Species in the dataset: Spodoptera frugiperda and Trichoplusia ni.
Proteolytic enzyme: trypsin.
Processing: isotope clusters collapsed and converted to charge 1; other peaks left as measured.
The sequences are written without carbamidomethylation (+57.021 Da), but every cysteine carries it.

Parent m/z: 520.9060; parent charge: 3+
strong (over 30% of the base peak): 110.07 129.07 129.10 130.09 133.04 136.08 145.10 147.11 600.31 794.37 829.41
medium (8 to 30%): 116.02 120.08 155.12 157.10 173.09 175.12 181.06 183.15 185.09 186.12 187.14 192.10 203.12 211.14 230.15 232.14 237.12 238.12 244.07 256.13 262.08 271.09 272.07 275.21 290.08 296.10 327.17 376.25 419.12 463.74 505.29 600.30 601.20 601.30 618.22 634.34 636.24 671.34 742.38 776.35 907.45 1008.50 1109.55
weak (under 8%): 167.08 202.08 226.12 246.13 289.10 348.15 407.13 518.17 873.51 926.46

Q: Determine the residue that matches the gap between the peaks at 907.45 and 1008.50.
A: The match is threonine (T): gap 101.05, residue mass 101.05.

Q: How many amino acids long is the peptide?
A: 12 residues.

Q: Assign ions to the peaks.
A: {"y1 +K": 147.11, "y2 +K": 275.21, "y3 +T": 376.25, "y5 +EE": 634.34, "y6 +C": 794.37, "y7 +L": 907.45, "y8 +T": 1008.50, "y9 +T": 1109.55, "b2 +QC": 289.10, "y1-H2O": 129.10, "y1-NH3": 130.09, "y6-H2O": 776.35, "b2-H2O": 271.09, "b2-NH3": 272.07, "b5-H2O": 636.24, "int. CEE": 419.12, "immonium C(cam)": 133.04, "immonium Y": 136.08}

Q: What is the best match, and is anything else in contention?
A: QCYTTLCEETKK
Probability correct: 0.99

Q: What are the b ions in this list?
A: b2.

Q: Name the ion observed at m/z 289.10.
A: The peak at m/z 289.10 is assigned to b2, which represents the first 2 residues (QC), charge 1+.